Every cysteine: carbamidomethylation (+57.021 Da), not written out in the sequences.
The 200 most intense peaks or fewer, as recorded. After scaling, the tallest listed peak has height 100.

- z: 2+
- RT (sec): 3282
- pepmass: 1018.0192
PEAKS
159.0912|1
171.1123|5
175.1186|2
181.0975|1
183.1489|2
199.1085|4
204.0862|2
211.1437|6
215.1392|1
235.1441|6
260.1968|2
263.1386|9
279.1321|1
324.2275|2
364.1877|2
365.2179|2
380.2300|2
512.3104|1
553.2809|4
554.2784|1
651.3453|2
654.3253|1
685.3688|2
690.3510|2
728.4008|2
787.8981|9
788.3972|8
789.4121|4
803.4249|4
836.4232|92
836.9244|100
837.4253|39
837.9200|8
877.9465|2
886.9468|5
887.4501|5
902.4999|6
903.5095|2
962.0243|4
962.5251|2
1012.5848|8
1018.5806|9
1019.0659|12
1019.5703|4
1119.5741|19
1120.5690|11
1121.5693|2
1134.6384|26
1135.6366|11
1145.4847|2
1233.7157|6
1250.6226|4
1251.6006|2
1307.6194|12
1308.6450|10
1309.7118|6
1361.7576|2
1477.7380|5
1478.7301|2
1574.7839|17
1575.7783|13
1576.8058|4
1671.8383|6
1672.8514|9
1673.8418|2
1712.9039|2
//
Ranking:
1. YVTPPGLGMPEEITEFVR [0.90]
Formula: C93H143N21O28S; Monoisotopic mass: 2034.0132 Da; Share of listed intensity explained: 72%; Bonds covered: 8 of 17; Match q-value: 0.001; Taxon: Nezara viridula; Residues whose order the peaks leave open: Y1-V2, G6-L7, G8-M9, P10-I13, T14-V17
Fragment ions:
int. GL	171.1123
y1	175.1186
int. TP-H2O	181.0975
int. TP	199.1085
int. IT	215.1392
a2	235.1441
b2	263.1386
b3	364.1877
int. PPGL	365.2179
int. PPGLGM	553.2809
y5	651.3453
y11++	654.3253
b7	728.4008
y14++	787.8981
y14++ iso1	788.3972
y15++	836.4232
y15++ iso1	836.9244
y15++ iso2	837.4253
y15++ iso3	837.9200
y16-H2O++	877.9465
y16++	886.9468
y16++ iso1	887.4501
y9	1119.5741
y9 iso1	1120.5690
y9 iso2	1121.5693
y11	1307.6194
y13	1477.7380
y13 iso1	1478.7301
y14	1574.7839
y14 iso1	1575.7783
y15	1671.8383
y15 iso1	1672.8514
y15 iso2	1673.8418

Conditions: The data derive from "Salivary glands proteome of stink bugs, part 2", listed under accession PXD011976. Organism(s): Nezara viridula. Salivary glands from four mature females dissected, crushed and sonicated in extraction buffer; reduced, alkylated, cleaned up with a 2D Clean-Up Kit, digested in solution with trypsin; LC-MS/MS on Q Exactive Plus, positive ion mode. Sample conditions: material: salivary glands; sex and stage: mature female; extract: soluble protein extract, trypsin digest. Proteolytic enzyme: trypsin. The data come from Q Exactive Plus.